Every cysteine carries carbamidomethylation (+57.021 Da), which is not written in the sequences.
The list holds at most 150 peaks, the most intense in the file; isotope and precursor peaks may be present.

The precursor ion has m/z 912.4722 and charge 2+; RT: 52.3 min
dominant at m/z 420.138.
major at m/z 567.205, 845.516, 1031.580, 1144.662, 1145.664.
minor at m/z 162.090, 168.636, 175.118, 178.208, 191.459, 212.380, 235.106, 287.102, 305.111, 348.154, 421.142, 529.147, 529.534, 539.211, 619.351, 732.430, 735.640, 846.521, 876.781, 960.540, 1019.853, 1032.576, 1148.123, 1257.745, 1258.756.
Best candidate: (ac)-FDDFLLADILNTTKR
P(correct): 85%
Elemental formula: C83H130N20O26; Calculated monoisotopic mass: 1822.9465 Da; Precursor error: -9.1 ppm; Explained intensity: 86%; Taxon: Flavobacterium johnsoniae; Order not fixed by the main ion series: F1-D2, N11-K14
What each peak is: 162.090 a1, 175.118 y1, 287.102 b2-H2O, 305.111 b2, 420.138 b3, 421.142 b3 iso1, 539.211 a4, 567.205 b4, 619.351 y5, 732.430 y6, 845.516 y7, 846.521 y7 iso1, 960.540 y8, 1031.580 y9, 1032.576 y9 iso1, 1144.662 y10, 1145.664 y10 iso1, 1257.745 y11, 1258.756 y11 iso1

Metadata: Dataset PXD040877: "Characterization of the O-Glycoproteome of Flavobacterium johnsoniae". Sample source (organism): Flavobacterium johnsoniae UW101. The sample: strain: UW101; material: soluble fraction; extract: SDS-PAGE gel bands, trypsin digest. Digest: trypsin. Recorded on Orbitrap Fusion Lumos.